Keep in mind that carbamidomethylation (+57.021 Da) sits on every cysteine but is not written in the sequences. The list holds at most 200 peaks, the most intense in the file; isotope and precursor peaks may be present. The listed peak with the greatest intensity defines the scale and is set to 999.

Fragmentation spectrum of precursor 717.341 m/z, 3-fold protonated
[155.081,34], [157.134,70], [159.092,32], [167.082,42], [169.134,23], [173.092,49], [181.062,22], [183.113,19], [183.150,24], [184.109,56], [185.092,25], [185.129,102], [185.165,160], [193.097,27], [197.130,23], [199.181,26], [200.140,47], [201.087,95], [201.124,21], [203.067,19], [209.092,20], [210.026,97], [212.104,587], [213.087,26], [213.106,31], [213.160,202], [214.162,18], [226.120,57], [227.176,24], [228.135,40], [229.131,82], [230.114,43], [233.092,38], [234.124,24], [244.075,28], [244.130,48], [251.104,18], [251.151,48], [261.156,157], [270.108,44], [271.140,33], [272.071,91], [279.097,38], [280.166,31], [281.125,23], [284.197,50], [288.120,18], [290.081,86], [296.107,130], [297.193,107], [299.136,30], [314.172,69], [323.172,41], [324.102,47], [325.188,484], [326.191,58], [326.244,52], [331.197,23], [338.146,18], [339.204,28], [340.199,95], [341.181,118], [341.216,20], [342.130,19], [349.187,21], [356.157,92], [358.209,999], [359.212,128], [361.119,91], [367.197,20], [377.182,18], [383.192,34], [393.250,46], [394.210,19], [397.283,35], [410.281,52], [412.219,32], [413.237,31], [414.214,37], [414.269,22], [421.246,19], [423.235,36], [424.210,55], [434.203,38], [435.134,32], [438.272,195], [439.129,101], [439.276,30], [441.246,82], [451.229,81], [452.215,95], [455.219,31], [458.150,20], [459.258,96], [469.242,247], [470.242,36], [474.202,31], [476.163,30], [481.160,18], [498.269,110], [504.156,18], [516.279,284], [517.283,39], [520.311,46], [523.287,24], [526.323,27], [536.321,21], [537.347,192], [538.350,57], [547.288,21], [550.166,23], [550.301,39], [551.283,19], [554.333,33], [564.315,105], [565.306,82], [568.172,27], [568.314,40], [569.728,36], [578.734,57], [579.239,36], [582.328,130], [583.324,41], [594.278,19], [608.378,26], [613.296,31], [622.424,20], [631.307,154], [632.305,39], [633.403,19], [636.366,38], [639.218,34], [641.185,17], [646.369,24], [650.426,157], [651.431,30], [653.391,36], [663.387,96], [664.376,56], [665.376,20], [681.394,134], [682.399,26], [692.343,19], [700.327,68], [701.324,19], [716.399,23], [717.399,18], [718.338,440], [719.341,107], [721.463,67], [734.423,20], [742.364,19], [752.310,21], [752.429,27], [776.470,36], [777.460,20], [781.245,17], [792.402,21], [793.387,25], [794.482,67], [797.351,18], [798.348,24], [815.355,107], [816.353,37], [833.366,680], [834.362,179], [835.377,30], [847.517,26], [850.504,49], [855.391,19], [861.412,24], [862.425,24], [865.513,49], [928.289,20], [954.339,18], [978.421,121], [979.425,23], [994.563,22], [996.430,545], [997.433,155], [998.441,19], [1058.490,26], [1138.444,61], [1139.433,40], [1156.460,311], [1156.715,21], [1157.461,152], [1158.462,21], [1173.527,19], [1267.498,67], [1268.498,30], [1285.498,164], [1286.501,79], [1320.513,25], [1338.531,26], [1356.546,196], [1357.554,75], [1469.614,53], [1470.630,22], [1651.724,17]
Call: GSPNIIVLAECYDSDGTPNK, probability 0.99
Theoretical neutral mass: 2148.9997 Da
Intensity explained: 74%
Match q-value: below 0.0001
Precursor neutral mass: 2149.001 Da
Order taken from the database: G1-N4, D13-S14, N19-K20
Fragment assignments: 157.134 internal LA-28, 167.082 internal SP-18, 173.092 internal AE-28, 184.109 internal PN-28, 185.092 internal SP, 185.129 internal LA, 185.165 internal IV-28, 199.181 internal II-28, 200.140 internal NI-28, 201.087 internal AE, 203.067 internal DS, 212.104 internal PN, 213.106 internal PN+i, 213.160 internal IV, 214.162 internal IV+i, 227.176 internal II, 228.135 internal NI, 244.130 y2-17, 251.104 internal YD-28, 261.156 y2, 272.071 internal EC-18, 279.097 internal YD, 281.125 internal SPN-18, 284.197 internal VLA, 290.081 internal EC, 296.107 internal CY-28, 299.136 internal SPN, 314.172 internal LAE, 324.102 internal CY, 325.188 internal PNI, 326.191 internal PNI+i, 326.244 internal IIV, 338.146 b4-18, 340.199 y3-18, 341.181 y3-17, 356.157 b4, 358.209 y3, 359.212 y3+i, 361.119 internal AEC, 397.283 internal IVLA, 412.219 internal SPNI, 413.237 internal VLAE, 438.272 internal PNII, 439.129 internal CYD, 439.276 internal PNII+i, 441.246 y4-18, 451.229 b5-18, 452.215 b5-17, 459.258 y4, 469.242 b5, 470.242 b5+i, 474.202 internal LAEC, 481.160 internal YDSD, 498.269 y5-18, 516.279 y5, 517.283 y5+i, 554.333 a6, 564.315 b6-18, 568.172 internal ECYD, 569.728 y10-18(2+), 578.734 y10(2+), 579.239 y10(2+)+i, 582.328 b6, 613.296 y6-18, 631.307 y6, 632.305 y6+i, 650.426 internal PNIIVL, 651.431 internal PNIIVL+i, 663.387 b7-18, 681.394 b7, 682.399 b7+i, 700.327 y7-18, 701.324 y7-18+i, 776.470 b8-18, 794.482 b8, 815.355 y8-18, 816.353 y8-18+i, 833.366 y8, 834.362 y8+i, 865.513 b9, 978.421 y9-18, 979.425 y9-18+i, 994.563 b10, 996.430 y9, 997.433 y9+i, 998.441 y9+2i, 1138.444 y10-18, 1139.433 y10-17, 1156.460 y10, 1157.461 y10+i, 1158.462 y10+2i, 1267.498 y11-18, 1268.498 y11-18+i, 1285.498 y11, 1286.501 y11+i, 1338.531 y12-18, 1356.546 y12, 1357.554 y12+i, 1469.614 y13, 1470.630 y13+i

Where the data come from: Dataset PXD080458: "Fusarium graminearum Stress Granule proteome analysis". The material is from Fusarium graminearum. Experimental condition: extract: stress granule-enriched fraction. Peptides were produced with trypsin as the protease. The peptides were measured on Q Exactive.